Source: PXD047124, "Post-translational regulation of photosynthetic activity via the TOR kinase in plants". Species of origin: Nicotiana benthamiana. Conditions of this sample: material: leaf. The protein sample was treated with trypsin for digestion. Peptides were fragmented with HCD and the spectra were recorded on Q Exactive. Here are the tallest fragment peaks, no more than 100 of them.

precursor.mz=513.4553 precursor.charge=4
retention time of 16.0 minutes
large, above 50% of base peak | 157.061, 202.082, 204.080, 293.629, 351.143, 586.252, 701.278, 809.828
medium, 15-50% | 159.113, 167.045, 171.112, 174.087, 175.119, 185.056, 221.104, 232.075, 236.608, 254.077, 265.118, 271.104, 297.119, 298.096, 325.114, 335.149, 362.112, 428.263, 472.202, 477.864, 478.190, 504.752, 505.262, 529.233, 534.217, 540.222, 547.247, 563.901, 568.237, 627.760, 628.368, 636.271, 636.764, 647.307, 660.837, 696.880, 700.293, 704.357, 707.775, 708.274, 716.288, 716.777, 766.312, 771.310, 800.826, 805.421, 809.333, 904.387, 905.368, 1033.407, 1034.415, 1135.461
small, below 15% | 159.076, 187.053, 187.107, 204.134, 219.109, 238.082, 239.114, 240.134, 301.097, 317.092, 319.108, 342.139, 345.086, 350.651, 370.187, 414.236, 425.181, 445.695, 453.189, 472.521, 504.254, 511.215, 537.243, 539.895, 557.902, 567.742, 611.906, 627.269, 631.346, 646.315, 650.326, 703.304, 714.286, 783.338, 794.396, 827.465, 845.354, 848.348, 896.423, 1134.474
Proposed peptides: {"SNC(cam)ASVC(cam)HTEGFN(deam)GGHC(cam)R": "high, 99%"}
Molecular formula: C79H119N29O30S3
Precursor error: +4.0 ppm
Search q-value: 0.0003
Measured neutral mass: 2049.792 Da
Peak labels:
586.252	y5
701.278	y6
202.082	b2
204.080	internal C(cam)A-CO
293.629	y5^2
351.143	y6^2
809.828	y14^2
185.056	b2-NH3
540.222	y14^3
159.113	internal SV-CO
298.096	internal C(cam)H
175.119	y1
905.368	y8
636.764	y11^2
716.777	y12^2
335.149	y2
236.608	y3^2
708.274	y12-H2O^2 13C
1135.461	y10
529.233	y4
707.775	y12-H2O^2
232.075	internal C(cam)A
478.190	y12^3
1034.415	y9
627.760	y11-H2O^2
766.312	y13^2
800.826	y14-H2O^2
563.901	y15^3
362.112	b3
221.104	internal HT-H2O
174.087	a2
265.118	y4^2
568.237	y10^2
845.354	y15^2
187.107	internal SV
319.108	internal C(cam)AS
345.086	b3-NH3
453.189	y8^2
239.114	internal HT
848.348	y7
159.076	internal AS
301.097	internal C(cam)AS-H2O
425.181	internal HTEG
511.215	y13^3